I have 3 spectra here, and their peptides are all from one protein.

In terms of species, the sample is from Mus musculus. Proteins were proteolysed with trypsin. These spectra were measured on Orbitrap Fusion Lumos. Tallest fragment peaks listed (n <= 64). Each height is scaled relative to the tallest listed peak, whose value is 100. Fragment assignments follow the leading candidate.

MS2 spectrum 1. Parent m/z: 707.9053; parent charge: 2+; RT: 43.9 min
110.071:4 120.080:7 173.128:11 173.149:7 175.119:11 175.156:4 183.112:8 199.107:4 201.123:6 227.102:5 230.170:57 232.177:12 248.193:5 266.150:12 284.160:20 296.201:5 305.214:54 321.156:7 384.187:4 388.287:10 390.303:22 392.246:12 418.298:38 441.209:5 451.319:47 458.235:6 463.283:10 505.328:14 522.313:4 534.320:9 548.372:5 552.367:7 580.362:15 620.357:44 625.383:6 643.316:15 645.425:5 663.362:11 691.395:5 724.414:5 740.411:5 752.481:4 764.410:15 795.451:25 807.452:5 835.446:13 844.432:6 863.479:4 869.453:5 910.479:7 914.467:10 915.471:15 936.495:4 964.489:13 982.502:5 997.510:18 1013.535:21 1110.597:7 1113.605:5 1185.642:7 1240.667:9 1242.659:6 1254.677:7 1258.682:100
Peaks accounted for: y1 +K[TMTpro] at 451.319, y2 +E at 580.362, y4 +SQ at 795.451, y5 +D at 910.479, y6 +S at 997.510, b1 +[TMTpro]-L at 418.298, b2 +S at 505.328, b3 +D at 620.357, b5 +SQ at 835.446, b6 +E at 964.489, y3-NH3 at 691.395, a1 at 390.303, a5 at 807.452, a6 at 936.495, intact tag at 305.214
Proposed peptide: [TMTpro]-LSDSQEK[TMTpro]
Confidence in the match: probable, 95%
Alternative assignments: none
Likely co-fragmented peptide: [TMTpro]-SAAETVTK[TMTpro] (2+), giving b2 at 463.283, b3 at 534.320, y2 at 552.367, b4 at 663.362, y4 at 752.481, b5 at 764.410, b6 at 863.479

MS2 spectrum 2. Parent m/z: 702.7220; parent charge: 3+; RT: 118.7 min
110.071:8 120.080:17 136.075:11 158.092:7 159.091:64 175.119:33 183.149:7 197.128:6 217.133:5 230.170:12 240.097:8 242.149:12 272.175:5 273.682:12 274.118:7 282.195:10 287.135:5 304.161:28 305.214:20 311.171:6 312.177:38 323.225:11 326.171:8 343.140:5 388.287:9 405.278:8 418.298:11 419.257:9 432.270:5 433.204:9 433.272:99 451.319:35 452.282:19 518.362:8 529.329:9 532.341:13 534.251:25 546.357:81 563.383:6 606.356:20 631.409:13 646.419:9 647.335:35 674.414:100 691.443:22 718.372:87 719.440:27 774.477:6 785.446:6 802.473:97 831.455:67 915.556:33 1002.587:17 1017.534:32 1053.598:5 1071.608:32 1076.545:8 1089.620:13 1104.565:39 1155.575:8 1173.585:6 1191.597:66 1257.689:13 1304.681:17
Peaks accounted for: y1 +R at 175.119, y2 +E at 304.161, y3 +E at 433.204, y4 +T at 534.251, y5 +L at 647.335, y6 +A at 718.372, y7 +L at 831.455, y8 +W at 1017.534, y9 +S at 1104.565, y10 +S at 1191.597, y11 +L at 1304.681, b1 +[TMTpro]-Q at 433.272, b2 +L at 546.357, b3 +Q at 674.414, b4 +Q at 802.473, b5 +L at 915.556, b6 +S at 1002.587, b7 +S at 1089.620, y1-NH3 at 158.092, y2-NH3 at 287.135, y10-H2O at 1173.585, b2-NH3 at 529.329, b4-NH3 at 785.446, b7-H2O at 1071.608, b8-H2O at 1257.689, a1 at 405.278, a2 at 518.362, a3 at 646.419, a4 at 774.477, int. LQ at 242.149, int. SW at 274.118, immonium W at 159.091, intact tag at 305.214
Proposed peptide: [TMTpro]-QLQQLSSWLALTEER
Confidence in the match: secure, 99%
Alternative assignments: none

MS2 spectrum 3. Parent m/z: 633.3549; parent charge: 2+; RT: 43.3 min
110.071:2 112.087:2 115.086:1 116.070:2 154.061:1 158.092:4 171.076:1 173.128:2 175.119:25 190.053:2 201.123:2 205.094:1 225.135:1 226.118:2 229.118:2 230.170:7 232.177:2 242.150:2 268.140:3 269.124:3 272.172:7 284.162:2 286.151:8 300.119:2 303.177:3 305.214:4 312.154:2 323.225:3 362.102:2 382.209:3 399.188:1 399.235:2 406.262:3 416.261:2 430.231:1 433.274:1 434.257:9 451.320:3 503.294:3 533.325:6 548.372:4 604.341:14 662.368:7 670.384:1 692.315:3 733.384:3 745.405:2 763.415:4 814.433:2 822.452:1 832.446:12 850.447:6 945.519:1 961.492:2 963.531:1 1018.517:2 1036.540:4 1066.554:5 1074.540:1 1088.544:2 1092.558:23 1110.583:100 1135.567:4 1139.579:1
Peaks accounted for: y1 +R at 175.119, y2 +Q at 303.177, y3 +L at 416.261, y4 +S at 503.294, y5 +T at 604.341, y6 +E at 733.384, y7 +V at 832.446, b1 +[TMTpro]-E at 434.257, b2 +V at 533.325, b3 +E at 662.368, b4 +T at 763.415, b5 +S at 850.447, b6 +L at 963.531, y1-NH3 at 158.092, y2-NH3 at 286.151, y3-NH3 at 399.235, b4-H2O at 745.405, b6-H2O at 945.519, a1 at 406.262, a5 at 822.452, int. TSLQ at 430.231, immonium R-NH3 at 112.087, intact tag at 305.214
Proposed peptide: [TMTpro]-EVETSLQR
Confidence in the match: secure, 99%
Alternative assignments: none

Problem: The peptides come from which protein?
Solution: Utrophin (Utrn, E9Q6R7).